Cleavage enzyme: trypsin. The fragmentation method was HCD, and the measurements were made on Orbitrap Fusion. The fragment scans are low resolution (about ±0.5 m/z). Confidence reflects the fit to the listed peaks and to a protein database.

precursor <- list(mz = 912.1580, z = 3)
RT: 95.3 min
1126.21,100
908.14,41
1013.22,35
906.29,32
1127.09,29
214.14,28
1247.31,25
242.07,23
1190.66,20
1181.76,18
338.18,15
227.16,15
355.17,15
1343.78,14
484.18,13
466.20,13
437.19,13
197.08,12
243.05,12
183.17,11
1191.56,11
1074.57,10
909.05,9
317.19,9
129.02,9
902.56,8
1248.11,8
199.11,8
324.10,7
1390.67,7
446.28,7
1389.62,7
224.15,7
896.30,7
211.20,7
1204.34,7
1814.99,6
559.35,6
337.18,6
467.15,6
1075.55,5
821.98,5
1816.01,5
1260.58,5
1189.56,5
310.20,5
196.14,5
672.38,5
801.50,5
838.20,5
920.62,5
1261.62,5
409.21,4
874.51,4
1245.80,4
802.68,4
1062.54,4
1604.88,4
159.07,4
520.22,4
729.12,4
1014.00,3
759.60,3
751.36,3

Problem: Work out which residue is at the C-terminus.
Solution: Residue: lysine (K).

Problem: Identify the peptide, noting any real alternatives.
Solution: QLLEPEPIPLSKEADSWEIIEGLK, probability 0.99

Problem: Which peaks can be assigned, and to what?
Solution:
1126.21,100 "y20++"
908.14,41 "y16++"
1013.22,35 "y18++"
906.29,32 "prec-H2O+++"
1127.09,29 "?"
214.14,28 "a2+"
1247.31,25 "y22++"
242.07,23 "b2+"
1190.66,20 "y21++"
1181.76,18 "y21-H2O++"
338.18,15 "b3-NH3+"
227.16,15 "?"
355.17,15 "b3+"
1343.78,14 "?"
484.18,13 "b4+"
466.20,13 "b4-H2O+"
437.19,13 "?"
197.08,12 "?"
243.05,12 "?"
183.17,11 "?"
1191.56,11 "?"
1074.57,10 "y9+"
909.05,9 "?"
317.19,9 "y3+"
129.02,9 "y1-H2O+"
902.56,8 "b8-H2O+"
1248.11,8 "?"
199.11,8 "?"
324.10,7 "?"
1390.67,7 "y12+ isotope"
446.28,7 "y4+"
1389.62,7 "y12+"
224.15,7 "?"
896.30,7 "?"
211.20,7 "?"
1204.34,7 "?"
1814.99,6 "y16+"
559.35,6 "y5+"
337.18,6 "b3-H2O+"
467.15,6 "?"
1075.55,5 "y9+ isotope"
821.98,5 "b15-H2O++"
1816.01,5 "y16+ isotope"
1260.58,5 "y11+"
1189.56,5 "y10+"
310.20,5 "?"
196.14,5 "?"
672.38,5 "y6+"
801.50,5 "y7+"
838.20,5 "?"
920.62,5 "b8+"
1261.62,5 "y11+ isotope"
409.21,4 "?"
874.51,4 "b16++"
1245.80,4 "?"
802.68,4 "?"
1062.54,4 "?"
1604.88,4 "y14+"
159.07,4 "immonium W"
520.22,4 "?"
729.12,4 "?"
1014.00,3 "?"
759.60,3 "y13++"
751.36,3 "?"

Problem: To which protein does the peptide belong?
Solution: Oxysterol-binding protein-related protein 6 (Osbpl6, Q8BXR9), residues 54 to 77.

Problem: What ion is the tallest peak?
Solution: The ion y20++ gives the peak at m/z 1126.21; it corresponds to the last 20 residues (PEPIPLSKEADSWEIIEGLK), charge 2+.

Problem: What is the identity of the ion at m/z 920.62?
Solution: Assignment for m/z 920.62: b8+, i.e. the first 8 residues (QLLEPEPI), charge 1+.